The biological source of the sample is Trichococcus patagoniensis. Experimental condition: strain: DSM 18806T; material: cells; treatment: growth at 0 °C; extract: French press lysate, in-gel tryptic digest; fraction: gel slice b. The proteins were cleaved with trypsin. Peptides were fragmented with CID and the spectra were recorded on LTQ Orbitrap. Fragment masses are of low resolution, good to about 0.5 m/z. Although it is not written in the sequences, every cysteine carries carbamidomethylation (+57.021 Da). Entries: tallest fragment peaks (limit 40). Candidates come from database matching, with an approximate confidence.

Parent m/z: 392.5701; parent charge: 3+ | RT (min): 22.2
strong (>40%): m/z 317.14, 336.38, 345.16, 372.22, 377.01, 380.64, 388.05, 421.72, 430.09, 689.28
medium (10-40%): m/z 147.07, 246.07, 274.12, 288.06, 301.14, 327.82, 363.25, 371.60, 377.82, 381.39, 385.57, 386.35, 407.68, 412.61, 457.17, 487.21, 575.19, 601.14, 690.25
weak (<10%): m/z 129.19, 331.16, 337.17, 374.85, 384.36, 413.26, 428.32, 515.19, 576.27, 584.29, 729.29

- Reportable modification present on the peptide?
  No, none.

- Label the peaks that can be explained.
  147.07 y(1), 246.07 y(2), 317.14 y(3), 388.05 y(4), 487.21 y(5), 601.14 y(6), 301.14 y(6)^2+, 374.85 y(7)^2+, 575.19 b(5), 288.06 b(5)^2+, 689.28 b(6), 345.16 b(6)^2+, 430.09 b(8)^2+, 515.19 b(10)^2+, 584.29 y(6)-NH3, 457.17 b(9)-NH3^2+ or b(9)-H2O^2+, 576.27 b(5) isotope, 690.25 b(6) isotope

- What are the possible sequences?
  LRGTFNVAAVK - near certain

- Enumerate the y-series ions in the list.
  y1, y2, y3, y4, y5, y6 and y7.

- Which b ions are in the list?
  b5, b6, b8 and b10.